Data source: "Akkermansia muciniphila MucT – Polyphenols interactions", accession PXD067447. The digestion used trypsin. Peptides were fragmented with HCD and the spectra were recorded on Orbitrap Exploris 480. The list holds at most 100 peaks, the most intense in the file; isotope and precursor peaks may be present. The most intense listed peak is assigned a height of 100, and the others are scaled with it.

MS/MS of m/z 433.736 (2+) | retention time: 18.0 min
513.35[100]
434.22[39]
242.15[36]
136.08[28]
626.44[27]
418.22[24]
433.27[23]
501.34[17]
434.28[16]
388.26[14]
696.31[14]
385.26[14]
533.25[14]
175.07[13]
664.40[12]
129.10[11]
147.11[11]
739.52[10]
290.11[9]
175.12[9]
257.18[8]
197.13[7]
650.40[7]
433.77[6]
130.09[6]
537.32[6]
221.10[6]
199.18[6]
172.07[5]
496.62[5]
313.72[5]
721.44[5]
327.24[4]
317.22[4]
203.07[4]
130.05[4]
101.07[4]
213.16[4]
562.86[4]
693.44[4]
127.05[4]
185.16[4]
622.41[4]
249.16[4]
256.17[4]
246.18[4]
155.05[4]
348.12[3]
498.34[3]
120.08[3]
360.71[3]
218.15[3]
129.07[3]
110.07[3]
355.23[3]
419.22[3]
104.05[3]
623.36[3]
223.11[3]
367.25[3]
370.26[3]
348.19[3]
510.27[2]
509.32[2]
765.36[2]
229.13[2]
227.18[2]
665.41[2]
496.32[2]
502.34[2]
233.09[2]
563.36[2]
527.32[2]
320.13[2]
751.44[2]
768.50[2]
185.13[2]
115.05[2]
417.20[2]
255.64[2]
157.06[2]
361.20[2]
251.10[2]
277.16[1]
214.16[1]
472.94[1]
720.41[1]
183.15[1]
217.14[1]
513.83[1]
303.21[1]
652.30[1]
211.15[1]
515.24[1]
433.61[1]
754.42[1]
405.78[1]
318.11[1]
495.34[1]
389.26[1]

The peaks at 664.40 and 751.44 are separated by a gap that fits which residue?
The gap equals 87.04 and corresponds to serine (S), which has a residue mass of 87.03.

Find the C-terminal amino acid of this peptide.
K, lysine.

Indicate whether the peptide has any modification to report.
None.

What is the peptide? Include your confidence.
1. DSYIAAVK, high

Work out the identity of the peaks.
147.11 is y1 +K; 246.18 is y2 +V; 317.22 is y3 +A; 388.26 is y4 +A; 501.34 is y5 +I; 664.40 is y6 +Y; 751.44 is y7 +S; 203.07 is b2 +DS; 129.10 is y1-H2O; 130.09 is y1-NH3; 348.12 is b3-H2O; 175.07 is a2; 256.17 is internal-IAA; 348.19 is internal-YIA; 136.08 is imm(Y); 389.26 is y4 M+1; 665.41 is y6 M+1
Probable co-eluting peptide: GALLPLRK, 2+, precursor 434.29. Ions: 129.07 is b2; 242.15 is b3; 303.21 is y2; 355.23 is b4; 513.35 is y4; 626.44 is y5; 739.52 is y6